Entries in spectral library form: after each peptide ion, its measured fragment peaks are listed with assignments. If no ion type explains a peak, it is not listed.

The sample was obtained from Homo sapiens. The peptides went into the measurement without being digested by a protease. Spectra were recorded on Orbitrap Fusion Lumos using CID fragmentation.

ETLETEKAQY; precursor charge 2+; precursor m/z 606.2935
- (182.081,20) = y1
- (506.750,36) = b9-H2O²⁺
- (509.273,28) = y4
- (515.756,100) = b9²⁺
- (739.365,65) = y6
- (868.400,25) = y7
- (884.434,20) = b8-H2O
- (902.448,37) = b8
- (1012.498,73) = b9-H2O
- (1030.501,74) = b9
Confidence in the match: 0.99

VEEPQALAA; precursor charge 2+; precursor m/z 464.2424
- (161.092,19) = y2
- (201.123,3) = a2
- (229.118,4) = b2
- (274.176,19) = y3
- (345.213,16) = y4
- (358.161,24) = b3
- (570.325,33) = y6
- (583.273,30) = b5
- (654.309,45) = b6
- (767.393,100) = b7
- (838.434,16) = b8
Confidence in the match: 0.99